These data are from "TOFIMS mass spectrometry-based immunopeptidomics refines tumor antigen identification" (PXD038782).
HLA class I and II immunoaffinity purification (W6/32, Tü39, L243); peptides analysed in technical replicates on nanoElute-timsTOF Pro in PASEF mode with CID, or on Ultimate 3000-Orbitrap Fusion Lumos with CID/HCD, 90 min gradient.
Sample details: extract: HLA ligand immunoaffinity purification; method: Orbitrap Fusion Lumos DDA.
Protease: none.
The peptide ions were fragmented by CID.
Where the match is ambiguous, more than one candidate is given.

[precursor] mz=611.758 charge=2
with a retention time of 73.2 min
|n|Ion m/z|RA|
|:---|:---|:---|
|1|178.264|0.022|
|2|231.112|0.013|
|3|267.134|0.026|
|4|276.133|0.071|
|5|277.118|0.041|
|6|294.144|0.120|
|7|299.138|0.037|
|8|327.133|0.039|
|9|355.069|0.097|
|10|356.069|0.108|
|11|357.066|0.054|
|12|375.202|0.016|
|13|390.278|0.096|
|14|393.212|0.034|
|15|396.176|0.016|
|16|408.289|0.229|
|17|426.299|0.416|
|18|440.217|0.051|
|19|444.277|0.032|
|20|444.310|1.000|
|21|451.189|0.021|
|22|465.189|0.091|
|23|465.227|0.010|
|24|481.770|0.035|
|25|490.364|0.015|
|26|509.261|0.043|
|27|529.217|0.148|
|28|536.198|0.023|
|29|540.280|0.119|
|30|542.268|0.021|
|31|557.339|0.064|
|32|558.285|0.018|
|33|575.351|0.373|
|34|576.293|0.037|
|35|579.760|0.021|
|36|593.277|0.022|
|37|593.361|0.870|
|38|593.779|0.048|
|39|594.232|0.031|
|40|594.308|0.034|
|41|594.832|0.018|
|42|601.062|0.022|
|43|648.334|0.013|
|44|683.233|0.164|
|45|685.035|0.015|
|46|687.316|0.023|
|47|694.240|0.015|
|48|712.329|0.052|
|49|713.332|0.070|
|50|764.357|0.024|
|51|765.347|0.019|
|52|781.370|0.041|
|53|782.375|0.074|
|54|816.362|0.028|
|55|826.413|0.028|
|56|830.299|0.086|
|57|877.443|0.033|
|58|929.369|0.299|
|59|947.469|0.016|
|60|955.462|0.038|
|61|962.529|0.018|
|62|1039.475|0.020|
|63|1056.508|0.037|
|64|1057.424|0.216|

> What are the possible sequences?
DYQEM(+15.99)FVQF
Estimated confidence: 99%
Lower-ranked matches: none close

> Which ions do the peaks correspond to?
- 276.133: y2-H2O
- 277.118: y2-NH3
- 294.144: y2
- 375.202: y3-H2O
- 393.212: y3
- 536.198: b4
- 540.280: y4
- 579.760: precursor-CH4SO²⁺
- 683.233: b5
- 687.316: y5
- 816.362: y6
- 830.299: b6
- 929.369: b7
- 1057.424: b8
Probably co-isolated: YYITGNLETF, 2+, precursor 610.79. Ions: y2 267.134, b2 327.133, y3 396.176, b3 440.217, y4 509.261, b6 712.329, y7 781.370